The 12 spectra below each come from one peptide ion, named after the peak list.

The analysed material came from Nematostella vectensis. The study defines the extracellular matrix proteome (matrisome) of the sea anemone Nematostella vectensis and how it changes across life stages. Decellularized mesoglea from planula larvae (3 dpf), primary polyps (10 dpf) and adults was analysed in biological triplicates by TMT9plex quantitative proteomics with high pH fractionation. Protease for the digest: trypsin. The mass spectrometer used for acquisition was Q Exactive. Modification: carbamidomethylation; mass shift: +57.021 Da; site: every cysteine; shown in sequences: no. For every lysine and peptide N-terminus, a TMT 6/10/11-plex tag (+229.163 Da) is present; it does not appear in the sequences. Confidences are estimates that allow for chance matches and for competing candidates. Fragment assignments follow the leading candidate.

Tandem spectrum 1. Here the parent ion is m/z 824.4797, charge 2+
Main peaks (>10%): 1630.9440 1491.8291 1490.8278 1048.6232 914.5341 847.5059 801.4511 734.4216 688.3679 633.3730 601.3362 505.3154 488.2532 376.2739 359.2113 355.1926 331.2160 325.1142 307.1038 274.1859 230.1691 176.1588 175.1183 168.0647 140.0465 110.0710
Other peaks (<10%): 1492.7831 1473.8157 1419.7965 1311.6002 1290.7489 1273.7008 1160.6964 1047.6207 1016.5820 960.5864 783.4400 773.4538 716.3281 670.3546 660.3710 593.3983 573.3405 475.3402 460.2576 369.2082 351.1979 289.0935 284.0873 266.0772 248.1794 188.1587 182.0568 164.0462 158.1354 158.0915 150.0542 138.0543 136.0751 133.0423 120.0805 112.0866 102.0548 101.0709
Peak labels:
  376.2739 y1 +K
  505.3154 y2 +E
  633.3730 y3 +Q
  734.4216 y4 +T
  847.5059 y5 +I
  960.5864 y6 +L
  1047.6207 y7 +S
  1160.6964 y8 +L
  359.2113 b1 +E
  488.2532 b2 +E
  601.3362 b3 +L
  688.3679 b4 +S
  801.4511 b5 +L
  914.5341 b6 +I
  670.3546 b4-H2O
  783.4400 b5-H2O
  331.2160 a1
  460.2576 a2
  573.3405 a3
  660.3710 a4
  773.4538 a5
  101.0709 immonium Q
  102.0548 immonium E
  230.1691 whole tag
Peptide: EELSLITQEK
How sure: very strong, 99%

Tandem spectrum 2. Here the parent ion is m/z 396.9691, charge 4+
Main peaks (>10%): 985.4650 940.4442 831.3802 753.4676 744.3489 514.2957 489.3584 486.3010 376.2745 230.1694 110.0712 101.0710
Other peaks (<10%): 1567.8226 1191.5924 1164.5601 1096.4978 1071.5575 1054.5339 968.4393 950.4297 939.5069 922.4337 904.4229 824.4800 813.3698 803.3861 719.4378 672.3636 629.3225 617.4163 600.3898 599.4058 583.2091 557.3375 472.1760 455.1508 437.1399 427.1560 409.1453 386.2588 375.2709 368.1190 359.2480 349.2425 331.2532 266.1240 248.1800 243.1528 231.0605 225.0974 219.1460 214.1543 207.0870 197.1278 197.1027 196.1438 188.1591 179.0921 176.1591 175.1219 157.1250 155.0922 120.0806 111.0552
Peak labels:
  376.2745 y1 +K
  489.3584 y2 +L
  617.4163 y3 +Q
  1071.5575 y7
  514.2957 b2 +FH
  629.3225 b3 +D
  744.3489 b4 +D
  831.3802 b5 +S
  968.4393 b6 +H
  1096.4978 b7 +Q
  359.2480 y1-NH3
  599.4058 y3-H2O
  600.3898 y3-NH3
  824.4800 y5-NH3
  939.5069 y6-NH3
  1054.5339 y7-NH3
  813.3698 b5-H2O
  950.4297 b6-H2O
  349.2425 a1
  486.3010 a2
  803.3861 a5
  940.4442 a6
  197.1027 int SH-CO
  207.0870 int SH-H2O
  225.0974 int SH
  231.0605 int DD
  266.1240 int HQ
  368.1190 int HDD
  455.1508 int HDDS
  101.0710 immonium Q
  110.0712 immonium H
  120.0806 immonium F
  230.1694 whole tag
Peptide: FHDDSHQLK
How sure: very strong, 99%

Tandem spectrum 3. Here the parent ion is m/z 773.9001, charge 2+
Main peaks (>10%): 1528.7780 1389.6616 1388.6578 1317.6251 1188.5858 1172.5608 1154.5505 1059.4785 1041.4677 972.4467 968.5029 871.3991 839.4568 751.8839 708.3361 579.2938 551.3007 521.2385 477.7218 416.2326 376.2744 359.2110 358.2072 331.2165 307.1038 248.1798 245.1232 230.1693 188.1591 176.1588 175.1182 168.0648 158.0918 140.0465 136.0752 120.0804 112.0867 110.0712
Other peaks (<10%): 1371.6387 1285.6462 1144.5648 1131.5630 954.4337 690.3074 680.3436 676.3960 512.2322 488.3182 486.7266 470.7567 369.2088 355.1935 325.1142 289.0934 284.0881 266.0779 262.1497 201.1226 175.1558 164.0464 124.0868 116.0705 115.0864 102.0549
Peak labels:
  175.1182 y1 +R
  262.1497 y2 +S
  488.3182 y4 +LL
  676.3960 y6 +TS
  839.4568 y7 +Y
  968.5029 y8 +E
  1131.5630 y9 +Y
  1188.5858 y10 +G
  359.2110 b1 +E
  416.2326 b2 +G
  579.2938 b3 +Y
  708.3361 b4 +E
  871.3991 b5 +Y
  972.4467 b6 +T
  1059.4785 b7 +S
  1172.5608 b8 +L
  1285.6462 b9 +L
  158.0918 y1-NH3
  245.1232 y2-NH3
  358.2072 y3-NH3
  954.4337 b6-H2O
  1041.4677 b7-H2O
  1154.5505 b8-H2O
  331.2165 a1
  551.3007 a3
  680.3436 a4
  1144.5648 a8
  201.1226 int SL
  102.0549 immonium E
  112.0867 immonium R-NH3
  136.0752 immonium Y
  230.1693 whole tag
Peptide: EGYEYTSLLSR
How sure: very strong, 99%

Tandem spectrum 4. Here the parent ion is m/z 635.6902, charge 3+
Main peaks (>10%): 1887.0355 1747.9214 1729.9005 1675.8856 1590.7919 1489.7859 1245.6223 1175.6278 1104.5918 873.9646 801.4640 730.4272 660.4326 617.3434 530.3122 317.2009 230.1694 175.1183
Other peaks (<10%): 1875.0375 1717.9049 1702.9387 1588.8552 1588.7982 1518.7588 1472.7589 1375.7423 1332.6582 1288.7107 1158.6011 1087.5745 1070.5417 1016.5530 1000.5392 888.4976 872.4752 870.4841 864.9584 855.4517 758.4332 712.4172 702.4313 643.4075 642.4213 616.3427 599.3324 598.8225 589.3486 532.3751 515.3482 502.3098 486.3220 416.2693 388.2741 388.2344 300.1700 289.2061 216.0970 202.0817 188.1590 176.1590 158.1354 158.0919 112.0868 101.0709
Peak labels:
  175.1183 y1 +R
  532.3751 y2 +K
  660.4326 y3 +Q
  388.2344 y4(2+) +D
  1104.5918 y7 +SQN
  1175.6278 y8 +A
  1288.7107 y9 +L
  1375.7423 y10 +S
  1489.7859 y11 +N
  1588.8552 y12 +V
  317.2009 b1 +S
  416.2693 b2 +V
  530.3122 b3 +N
  617.3434 b4 +S
  730.4272 b5 +L
  801.4640 b6 +A
  888.4976 b7 +S
  1016.5530 b8 +Q
  1245.6223 b10 +ND
  158.0919 y1-NH3
  515.3482 y2-NH3
  642.4213 y3-H2O
  643.4075 y3-NH3
  758.4332 y4-NH3
  872.4752 y5-NH3
  1000.5392 y6-NH3
  1087.5745 y7-NH3
  1158.6011 y8-NH3
  1472.7589 y11-NH3
  599.3324 b4-H2O
  712.4172 b5-H2O
  870.4841 b7-H2O
  289.2061 a1
  388.2741 a2
  589.3486 a4
  702.4313 a5
  202.0817 int NS
  216.0970 int SQ
  486.3220 int QK
  101.0709 immonium Q
  112.0868 immonium R-NH3
  230.1694 whole tag
Peptide: SVNSLASQNDQKR
How sure: very strong, 99%

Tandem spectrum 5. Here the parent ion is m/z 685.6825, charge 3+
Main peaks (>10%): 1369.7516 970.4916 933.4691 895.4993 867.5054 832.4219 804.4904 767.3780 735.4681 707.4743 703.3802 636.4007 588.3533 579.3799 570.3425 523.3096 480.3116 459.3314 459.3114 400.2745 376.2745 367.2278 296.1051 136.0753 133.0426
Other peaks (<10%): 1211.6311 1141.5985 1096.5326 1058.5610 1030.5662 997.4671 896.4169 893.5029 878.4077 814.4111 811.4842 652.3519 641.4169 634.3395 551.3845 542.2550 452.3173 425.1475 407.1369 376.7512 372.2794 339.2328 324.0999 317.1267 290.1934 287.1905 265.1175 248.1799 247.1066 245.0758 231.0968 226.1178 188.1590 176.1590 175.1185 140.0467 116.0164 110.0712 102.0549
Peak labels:
  376.2745 y1 +K
  523.3096 y2 +M(ox)
  652.3519 y3 +E
  767.3780 y4 +D
  896.4169 y5 +E
  997.4671 y6 +T
  367.2278 b1 +H
  480.3116 b2 +L
  579.3799 b3 +V
  290.1934 b3(2+)
  636.4007 b4 +G
  735.4681 b5 +V
  895.4993 b6 +C
  1058.5610 b7 +Y
  459.3114 y2-CH4SO
  588.3533 y3-CH4SO
  634.3395 y3-H2O
  703.3802 y4-CH4SO
  832.4219 y5-CH4SO
  878.4077 y5-H2O
  933.4691 y6-CH4SO
  1096.5326 y7-CH4SO
  1141.5985 b8-H2O
  339.2328 a1
  452.3173 a2
  551.3845 a3
  707.4743 a5
  867.5054 a6
  1030.5662 a7
  231.0968 int TE
  245.0758 int ED
  247.1066 int YT-H2O
  265.1175 int YT
  296.1051 int CY-CO
  317.1267 int GVC
  324.0999 int CY
  407.1369 int CYT-H2O
  425.1475 int CYT
  102.0549 immonium E
  110.0712 immonium H
  133.0426 immonium C(cam)
  136.0753 immonium Y
Peptide: HLVGVCYTEDEM(ox)K
How sure: very strong, 99%

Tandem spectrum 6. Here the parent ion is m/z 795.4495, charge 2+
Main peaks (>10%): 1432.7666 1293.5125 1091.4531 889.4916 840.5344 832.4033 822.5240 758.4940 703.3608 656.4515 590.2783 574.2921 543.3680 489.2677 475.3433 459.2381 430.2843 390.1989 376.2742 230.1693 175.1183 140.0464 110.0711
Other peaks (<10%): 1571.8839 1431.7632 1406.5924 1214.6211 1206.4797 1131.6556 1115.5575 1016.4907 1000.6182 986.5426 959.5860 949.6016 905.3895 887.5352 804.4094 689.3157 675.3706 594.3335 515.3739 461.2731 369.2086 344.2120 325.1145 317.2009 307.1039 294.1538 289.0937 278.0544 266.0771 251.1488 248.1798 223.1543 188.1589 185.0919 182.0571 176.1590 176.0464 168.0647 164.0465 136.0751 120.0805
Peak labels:
  376.2742 y1 +K
  475.3433 y2 +V
  758.4940 y5 +PSV
  887.5352 y6 +E
  1000.6182 y7 +L
  1131.6556 y8 +M
  344.2120 b1 +N
  459.2381 b2 +D
  590.2783 b3 +M
  703.3608 b4 +L
  832.4033 b5 +E
  1016.4907 b7 +PS
  1115.5575 b8 +V
  1214.6211 b9 +V
  675.3706 a4
  804.4094 a5
  230.1693 whole tag
Peptide: NDMLEPSVVK
How sure: very strong, 99%

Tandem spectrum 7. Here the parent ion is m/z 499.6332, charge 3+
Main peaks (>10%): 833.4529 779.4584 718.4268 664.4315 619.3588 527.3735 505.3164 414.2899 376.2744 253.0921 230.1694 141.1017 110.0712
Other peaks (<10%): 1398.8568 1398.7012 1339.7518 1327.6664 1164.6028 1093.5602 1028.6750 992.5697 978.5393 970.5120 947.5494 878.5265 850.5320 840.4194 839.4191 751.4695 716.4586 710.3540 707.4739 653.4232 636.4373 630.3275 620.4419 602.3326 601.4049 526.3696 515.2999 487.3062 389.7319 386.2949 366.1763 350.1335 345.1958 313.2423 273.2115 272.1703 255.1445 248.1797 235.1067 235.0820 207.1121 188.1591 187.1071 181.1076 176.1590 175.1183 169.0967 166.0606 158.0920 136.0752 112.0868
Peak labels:
  376.2744 y1 +K
  505.3164 y2 +E
  619.3588 y3 +N
  718.4268 y4 +V
  833.4529 y5 +D
  970.5120 y6 +H
  414.2899 b2 +AI
  527.3735 b3 +I
  664.4315 b4 +H
  779.4584 b5 +D
  878.5265 b6 +V
  992.5697 b7 +N
  487.3062 y2-H2O
  602.3326 y3-NH3
  273.2115 a1
  386.2949 a2
  636.4373 a4
  850.5320 a6
  253.0921 int HD
  366.1763 int IHD
  110.0712 immonium H
  230.1694 whole tag
Peptide: AIIHDVNEK
How sure: very strong, 99%

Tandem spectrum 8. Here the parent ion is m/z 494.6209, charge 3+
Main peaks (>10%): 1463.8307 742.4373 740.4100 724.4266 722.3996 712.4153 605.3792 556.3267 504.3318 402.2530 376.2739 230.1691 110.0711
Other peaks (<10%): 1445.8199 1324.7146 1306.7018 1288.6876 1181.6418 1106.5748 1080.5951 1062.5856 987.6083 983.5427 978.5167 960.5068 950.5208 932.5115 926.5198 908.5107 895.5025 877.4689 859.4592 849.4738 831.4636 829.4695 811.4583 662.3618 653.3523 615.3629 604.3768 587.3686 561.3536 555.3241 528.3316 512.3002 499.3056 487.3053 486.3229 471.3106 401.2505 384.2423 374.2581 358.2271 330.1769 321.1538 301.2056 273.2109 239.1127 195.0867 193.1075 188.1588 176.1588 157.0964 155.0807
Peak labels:
  376.2739 y1 +K
  504.3318 y2 +Q
  605.3792 y3 +T
  742.4373 y4 +H
  829.4695 y5 +S
  926.5198 y6 +P
  983.5427 y7 +G
  1080.5951 y8 +P
  1181.6418 y9 +T
  301.2056 b1 +A
  402.2530 b2 +T
  499.3056 b3 +P
  556.3267 b4 +G
  740.4100 b6 +PS
  877.4689 b7 +H
  978.5167 b8 +T
  1106.5748 b9 +Q
  486.3229 y2-H2O
  487.3053 y2-NH3
  587.3686 y3-H2O
  724.4266 y4-H2O
  811.4583 y5-H2O
  908.5107 y6-H2O
  1062.5856 y8-H2O
  384.2423 b2-H2O
  722.3996 b6-H2O
  859.4592 b7-H2O
  960.5068 b8-H2O
  273.2109 a1
  374.2581 a2
  471.3106 a3
  528.3316 a4
  712.4153 a6
  849.4738 a7
  950.5208 a8
  155.0807 int PG
  239.1127 int HT
  110.0711 immonium H
  230.1691 whole tag
Peptide: ATPGPSHTQK
How sure: very strong, 99%

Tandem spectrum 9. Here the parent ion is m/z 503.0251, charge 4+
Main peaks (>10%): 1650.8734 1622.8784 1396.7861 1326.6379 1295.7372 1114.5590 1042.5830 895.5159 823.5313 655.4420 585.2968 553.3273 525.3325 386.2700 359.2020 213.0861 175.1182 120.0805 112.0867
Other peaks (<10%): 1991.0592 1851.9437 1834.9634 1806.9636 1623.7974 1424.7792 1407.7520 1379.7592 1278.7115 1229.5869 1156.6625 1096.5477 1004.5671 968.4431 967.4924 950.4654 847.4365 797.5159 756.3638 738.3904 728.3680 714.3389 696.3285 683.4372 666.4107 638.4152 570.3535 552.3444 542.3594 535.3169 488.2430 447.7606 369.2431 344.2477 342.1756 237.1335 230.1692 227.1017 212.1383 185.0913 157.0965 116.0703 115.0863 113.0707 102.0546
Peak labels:
  175.1182 y1 +R
  359.2020 y3 +PS
  488.2430 y4 +E
  585.2968 y5 +P
  714.3389 y6 +E
  967.4924 y8 +PR
  1114.5590 y9 +F
  1229.5869 y10 +D
  1326.6379 y11 +P
  1623.7974 y14 +PSL
  386.2700 b1 +R
  570.3535 b3 +PS
  683.4372 b4 +L
  895.5159 b6 +PD
  1042.5830 b7 +F
  1295.7372 b9 +PR
  1424.7792 b10 +E
  1650.8734 b12 +PE
  1834.9634 b14 +PS
  342.1756 y3-NH3
  696.3285 y6-H2O
  950.4654 y8-NH3
  1096.5477 y9-H2O
  552.3444 b3-H2O
  553.3273 b3-NH3
  666.4107 b4-NH3
  1278.7115 b9-NH3
  1407.7520 b10-NH3
  542.3594 a3
  655.4420 a4
  1396.7861 a10
  1622.8784 a12
  1806.9636 a14
  157.0965 int PS-CO
  185.0913 int PS
  213.0861 int PD
  227.1017 int EP
  102.0546 immonium E
  112.0867 immonium R-NH3
  120.0805 immonium F
  230.1692 whole tag
Peptide: RPSLPDFPREPEPSR
How sure: very strong, 99%

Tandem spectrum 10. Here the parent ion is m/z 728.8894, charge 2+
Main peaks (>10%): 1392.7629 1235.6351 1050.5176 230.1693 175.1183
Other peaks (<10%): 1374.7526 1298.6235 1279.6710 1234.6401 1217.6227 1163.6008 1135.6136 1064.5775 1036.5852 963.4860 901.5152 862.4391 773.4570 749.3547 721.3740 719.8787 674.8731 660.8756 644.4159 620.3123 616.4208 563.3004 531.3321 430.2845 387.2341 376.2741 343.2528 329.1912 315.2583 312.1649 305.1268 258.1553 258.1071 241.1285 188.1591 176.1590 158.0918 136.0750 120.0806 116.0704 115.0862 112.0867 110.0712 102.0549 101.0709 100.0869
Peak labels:
  175.1183 y1 +R
  343.2528 b1 +I
  430.2845 b2 +S
  531.3321 b3 +T
  644.4159 b4 +I
  773.4570 b5 +E
  901.5152 b6 +Q
  1064.5775 b7 +Y
  1135.6136 b8 +A
  158.0918 y1-NH3
  258.1553 y2-CH4SO
  305.1268 y2-NH3
  329.1912 y3-CH4SO
  620.3123 y5-CH4SO
  749.3547 y6-CH4SO
  862.4391 y7-CH4SO
  963.4860 y8-CH4SO
  1050.5176 y9-CH4SO
  315.2583 a1
  616.4208 a4
  1036.5852 a7
  719.8787 precursor-H2O(2+)
  101.0709 immonium Q
  102.0549 immonium E
  112.0867 immonium R-NH3
  136.0750 immonium Y
  230.1693 whole tag
Peptide: ISTIEQYAM(ox)R
How sure: very strong, 99%

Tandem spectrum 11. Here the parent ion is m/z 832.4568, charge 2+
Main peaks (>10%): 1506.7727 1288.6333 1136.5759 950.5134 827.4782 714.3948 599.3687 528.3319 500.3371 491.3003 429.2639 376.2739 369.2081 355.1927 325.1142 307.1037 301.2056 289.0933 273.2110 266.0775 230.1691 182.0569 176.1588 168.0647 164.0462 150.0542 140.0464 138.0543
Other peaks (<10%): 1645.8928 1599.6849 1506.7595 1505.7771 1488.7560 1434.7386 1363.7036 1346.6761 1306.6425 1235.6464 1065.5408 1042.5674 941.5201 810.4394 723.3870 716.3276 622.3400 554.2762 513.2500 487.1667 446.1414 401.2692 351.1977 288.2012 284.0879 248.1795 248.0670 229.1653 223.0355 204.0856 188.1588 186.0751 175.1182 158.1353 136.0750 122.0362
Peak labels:
  376.2739 y1 +K
  491.3003 y2 +D
  622.3400 y3 +M
  723.3870 y4 +T
  950.5134 y6 +IN
  1065.5408 y7 +D
  1136.5759 y8 +A
  1235.6464 y9 +V
  1363.7036 y10 +Q
  301.2056 b1 +A
  429.2639 b2 +Q
  528.3319 b3 +V
  599.3687 b4 +A
  714.3948 b5 +D
  827.4782 b6 +I
  941.5201 b7 +N
  1042.5674 b8 +T
  1288.6333 b10 +MD
  1346.6761 y10-NH3
  273.2110 a1
  401.2692 a2
  500.3371 a3
  230.1691 whole tag
Peptide: AQVADINTMDK
How sure: very strong, 99%

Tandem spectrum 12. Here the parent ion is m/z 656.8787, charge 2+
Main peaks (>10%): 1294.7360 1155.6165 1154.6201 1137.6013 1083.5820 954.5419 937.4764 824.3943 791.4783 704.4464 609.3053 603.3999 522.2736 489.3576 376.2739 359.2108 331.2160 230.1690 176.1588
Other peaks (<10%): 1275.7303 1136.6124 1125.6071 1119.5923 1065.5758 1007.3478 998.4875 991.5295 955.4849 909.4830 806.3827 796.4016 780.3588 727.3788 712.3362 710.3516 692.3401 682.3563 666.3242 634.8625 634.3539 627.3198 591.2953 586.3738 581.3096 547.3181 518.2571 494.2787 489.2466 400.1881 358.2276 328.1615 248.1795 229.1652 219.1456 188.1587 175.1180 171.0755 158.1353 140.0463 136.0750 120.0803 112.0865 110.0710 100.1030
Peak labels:
  376.2739 y1 +K
  489.3576 y2 +I
  603.3999 y3 +N
  704.4464 y4 +T
  791.4783 y5 +S
  954.5419 y6 +Y
  359.2108 b1 +E
  522.2736 b2 +Y
  609.3053 b3 +S
  710.3516 b4 +T
  824.3943 b5 +N
  937.4764 b6 +I
  586.3738 y3-NH3
  591.2953 b3-H2O
  692.3401 b4-H2O
  806.3827 b5-H2O
  331.2160 a1
  494.2787 a2
  581.3096 a3
  682.3563 a4
  796.4016 a5
  909.4830 a6
  136.0750 immonium Y
  230.1690 whole tag
Peptide: EYSTNIK
How sure: very strong, 99%